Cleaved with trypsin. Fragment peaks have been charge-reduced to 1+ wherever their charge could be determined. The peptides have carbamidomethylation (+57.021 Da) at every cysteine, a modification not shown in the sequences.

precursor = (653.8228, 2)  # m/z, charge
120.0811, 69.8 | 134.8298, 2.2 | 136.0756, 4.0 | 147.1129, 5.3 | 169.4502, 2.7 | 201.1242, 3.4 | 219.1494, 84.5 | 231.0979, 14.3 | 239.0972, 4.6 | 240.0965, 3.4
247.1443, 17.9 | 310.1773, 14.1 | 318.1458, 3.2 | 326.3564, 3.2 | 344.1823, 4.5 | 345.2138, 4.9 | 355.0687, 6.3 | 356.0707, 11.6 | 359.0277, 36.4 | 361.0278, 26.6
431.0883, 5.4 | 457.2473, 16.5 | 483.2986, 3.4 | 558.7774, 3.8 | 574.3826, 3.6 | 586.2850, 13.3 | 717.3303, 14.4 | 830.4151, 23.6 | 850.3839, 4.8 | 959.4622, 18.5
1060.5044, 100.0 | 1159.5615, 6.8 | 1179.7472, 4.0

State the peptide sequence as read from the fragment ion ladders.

The neutral mass of the precursor (m/z 653.8228, 2+) is 1305.631 Da.

We read the y series from the C-terminus, starting from water plus a proton (19.018):
y1 147.1129: +128.0951 = K
y2 310.1773: +163.0644 = Y
y3 457.2473: +147.0700 = F
y4 586.2850: +129.0377 = E
y5 717.3303: +131.0453 = M
y6 830.4151: +113.0848 = L/I
y7 959.4622: +129.0471 = E
y8 1060.5044: +101.0422 = T
y9 1159.5615: +99.0571 = V
From the final y ion to the whole peptide (MH+): 147.08 = F

The matched peptide reads FVTELMEFYK and has a calculated mass of 1305.632 Da. These steps cannot tell L from I.

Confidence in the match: 99%
Fragment annotation: 147.1129 y1; 310.1773 y2; 457.2473 y3; 586.2850 y4; 717.3303 y5; 830.4151 y6; 959.4622 y7; 1060.5044 y8; 1159.5615 y9; 247.1443 b2; 219.1494 a2; 201.1242 int(VT); 231.0979 int(TE); 344.1823 int(TEL); 120.0811 imm F; 136.0756 imm Y